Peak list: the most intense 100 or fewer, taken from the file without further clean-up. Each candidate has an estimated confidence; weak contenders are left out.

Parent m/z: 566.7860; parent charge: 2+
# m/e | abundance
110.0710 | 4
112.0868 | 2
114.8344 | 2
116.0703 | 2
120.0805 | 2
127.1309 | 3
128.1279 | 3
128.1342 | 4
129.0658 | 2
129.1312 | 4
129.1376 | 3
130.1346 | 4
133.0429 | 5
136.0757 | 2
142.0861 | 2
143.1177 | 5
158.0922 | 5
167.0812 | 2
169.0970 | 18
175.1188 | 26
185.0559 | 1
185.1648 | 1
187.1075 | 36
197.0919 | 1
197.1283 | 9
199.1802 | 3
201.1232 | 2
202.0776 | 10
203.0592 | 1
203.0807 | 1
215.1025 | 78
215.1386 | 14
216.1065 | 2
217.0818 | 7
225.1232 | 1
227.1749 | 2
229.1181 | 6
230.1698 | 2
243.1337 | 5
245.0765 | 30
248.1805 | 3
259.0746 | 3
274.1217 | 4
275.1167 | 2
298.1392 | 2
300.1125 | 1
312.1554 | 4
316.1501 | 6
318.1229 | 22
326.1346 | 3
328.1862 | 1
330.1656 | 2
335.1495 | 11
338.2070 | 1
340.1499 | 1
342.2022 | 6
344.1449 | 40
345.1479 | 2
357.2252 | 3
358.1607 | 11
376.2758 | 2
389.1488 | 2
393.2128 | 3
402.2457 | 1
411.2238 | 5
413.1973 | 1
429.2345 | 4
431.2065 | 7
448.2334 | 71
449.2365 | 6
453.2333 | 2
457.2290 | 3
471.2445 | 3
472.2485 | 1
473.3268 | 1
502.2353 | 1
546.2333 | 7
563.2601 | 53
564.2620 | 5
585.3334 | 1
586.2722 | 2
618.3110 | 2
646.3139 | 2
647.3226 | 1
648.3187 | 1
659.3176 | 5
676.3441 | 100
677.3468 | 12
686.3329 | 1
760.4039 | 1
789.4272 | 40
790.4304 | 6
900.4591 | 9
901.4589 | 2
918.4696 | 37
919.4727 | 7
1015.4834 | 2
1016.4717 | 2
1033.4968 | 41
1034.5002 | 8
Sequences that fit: {"VDEILDLC[+57.0215]R": "99%"}
Theoretical neutral mass: 1131.5594 Da | Error: -1.7 ppm | Share of listed intensity explained: 87% | Order not fixed by the main ion series: none
Peak assignments:
112.0868 imm R-NH3
127.1309 reporter ion
128.1279 reporter ion
128.1342 reporter ion
129.1312 reporter ion
129.1376 reporter ion
130.1346 reporter ion
133.0429 imm C(cam)
158.0922 y1-NH3
175.1188 y1
187.1075 a2
197.0919 b2-H2O
199.1802 int(IL-CO)
201.1232 int(LD-CO)
215.1025 b2
215.1386 int(EI-CO)
216.1065 b2 13C
217.0818 int(DE-CO)
225.1232 int(EI-H2O)
227.1749 int(IL)
229.1181 int(LD)
243.1337 int(EI)
245.0765 int(DE)
274.1217 int(LC[+57.0215])
316.1501 a3
318.1229 y2-NH3
326.1346 b3-H2O
330.1656 y5-NH3^2
335.1495 y2
340.1499 int(DEI-H2O)
342.2022 int(ILD)
344.1449 b3
345.1479 b3 13C
358.1607 int(DEI)
389.1488 int(DLC[+57.0215])
429.2345 a4
431.2065 y3-NH3
448.2334 y3
449.2365 y3 13C
457.2290 b4
471.2445 int(DEIL)
472.2485 int(DEIL) 13C
502.2353 int(LDLC[+57.0215])
546.2333 y4-NH3
563.2601 y4
564.2620 y4 13C
659.3176 y5-NH3
676.3441 y5
677.3468 y5 13C
789.4272 y6
790.4304 y6 13C
900.4591 y7-H2O
901.4589 y7-H2O 13C
918.4696 y7
919.4727 y7 13C
1015.4834 y8-H2O
1016.4717 y8-NH3
1033.4968 y8
1034.5002 y8 13C

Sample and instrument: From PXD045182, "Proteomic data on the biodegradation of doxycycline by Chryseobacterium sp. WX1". Organism: Chryseobacterium sp. P567. Experimental condition: strain: WX1; material: cells; time: 24 h; medium: doxycycline degradation medium. The protein sample was treated with trypsin for digestion. Instrument used: Orbitrap Exploris 480. Fragmentation used: HCD.